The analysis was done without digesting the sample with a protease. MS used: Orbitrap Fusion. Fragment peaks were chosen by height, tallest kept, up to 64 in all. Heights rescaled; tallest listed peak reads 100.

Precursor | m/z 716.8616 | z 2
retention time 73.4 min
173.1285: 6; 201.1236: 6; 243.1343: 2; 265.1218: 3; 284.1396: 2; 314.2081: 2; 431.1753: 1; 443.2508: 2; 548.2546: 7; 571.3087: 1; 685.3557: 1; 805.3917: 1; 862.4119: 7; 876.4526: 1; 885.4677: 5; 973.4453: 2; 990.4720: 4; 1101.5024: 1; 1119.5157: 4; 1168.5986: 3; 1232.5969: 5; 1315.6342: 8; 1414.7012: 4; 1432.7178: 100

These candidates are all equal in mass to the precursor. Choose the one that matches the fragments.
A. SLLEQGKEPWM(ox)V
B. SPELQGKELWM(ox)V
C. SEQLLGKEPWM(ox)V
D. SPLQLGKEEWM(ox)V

A, sequence SLLEQGKEPWM(ox)V. Matched fragment ions of the b and y series: 14 for A, 3 for B, 8 for C and 3 for D.

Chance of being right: 99%
Fragment matches:
y2: 265.1218
y4: 548.2546
y6: 805.3917
y7: 862.4119
y8: 990.4720
y9: 1119.5157
y10: 1232.5969
b2: 201.1236
b3: 314.2081
b4: 443.2508
b5: 571.3087
b8: 885.4677
b10: 1168.5986
b11: 1315.6342
y8-NH3: 973.4453
y9-H2O: 1101.5024
a2: 173.1285
p: 1432.7178
internal-PWM(ox): 431.1753